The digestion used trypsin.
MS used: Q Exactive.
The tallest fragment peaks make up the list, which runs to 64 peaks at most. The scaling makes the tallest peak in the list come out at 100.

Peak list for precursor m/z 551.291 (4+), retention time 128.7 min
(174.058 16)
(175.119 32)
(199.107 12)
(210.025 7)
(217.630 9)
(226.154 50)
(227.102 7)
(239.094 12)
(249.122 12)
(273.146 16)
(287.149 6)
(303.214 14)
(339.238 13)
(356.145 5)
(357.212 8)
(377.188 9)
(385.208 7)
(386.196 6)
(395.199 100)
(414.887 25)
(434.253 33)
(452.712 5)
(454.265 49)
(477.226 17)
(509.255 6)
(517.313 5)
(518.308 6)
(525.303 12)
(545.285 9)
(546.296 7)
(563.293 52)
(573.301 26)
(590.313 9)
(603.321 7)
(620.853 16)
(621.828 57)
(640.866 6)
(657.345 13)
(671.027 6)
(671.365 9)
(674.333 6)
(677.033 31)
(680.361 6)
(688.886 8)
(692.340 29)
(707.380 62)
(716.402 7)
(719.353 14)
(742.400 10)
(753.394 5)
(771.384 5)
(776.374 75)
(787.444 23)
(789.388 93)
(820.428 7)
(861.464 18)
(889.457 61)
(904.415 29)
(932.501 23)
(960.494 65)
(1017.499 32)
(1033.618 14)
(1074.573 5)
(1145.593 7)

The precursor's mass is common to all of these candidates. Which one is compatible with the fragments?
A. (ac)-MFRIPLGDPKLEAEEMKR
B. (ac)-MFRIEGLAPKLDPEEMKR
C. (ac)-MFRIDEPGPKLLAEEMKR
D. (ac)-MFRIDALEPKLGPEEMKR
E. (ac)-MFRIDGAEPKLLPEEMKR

Pick B, (ac)-MFRIEGLAPKLDPEEMKR. Matching b and y ions: 11 for A, 28 for B, 11 for C, 17 for D and 15 for E.

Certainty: 99%
Peak labels:
y1 +R	175.119
y2 +K	303.214
y3 +M	434.253
y3(2+)	217.630
y4 +E	563.293
y5 +E	692.340
y6 +P	789.388
y6(2+)	395.199
y7 +D	904.415
y7(2+)	452.712
y8 +L	1017.499
y8(2+)	509.255
y9 +K	1145.593
y9(2+)	573.301
y10(2+) +P	621.828
y10(3+)	414.887
y11(2+) +A	657.345
y13(2+) +GL	742.400
y17(3+)	677.033
b1 +(ac)-M	174.058
b3 +FR	477.226
b4 +I	590.313
b5 +E	719.353
b6 +G	776.374
b7 +L	889.457
b8 +A	960.494
b12(2+)	707.380
b14(2+) +PE	820.428
y4-H2O	545.285
y4-H2O(2+)	273.146
y5-H2O	674.333
y6-H2O	771.384
y6-H2O(2+)	386.196
y16-H2O(2+)	932.501
b4-NH3(2+)	287.149
b11-H2O(2+)	640.866
a7	861.464
int. PE-CO	199.107
int. PK	226.154
int. PE	227.102
int. PKL	339.238
int. PEE	356.145
int. KLD	357.212
int. PKLD	454.265
int. PKLDPE	680.361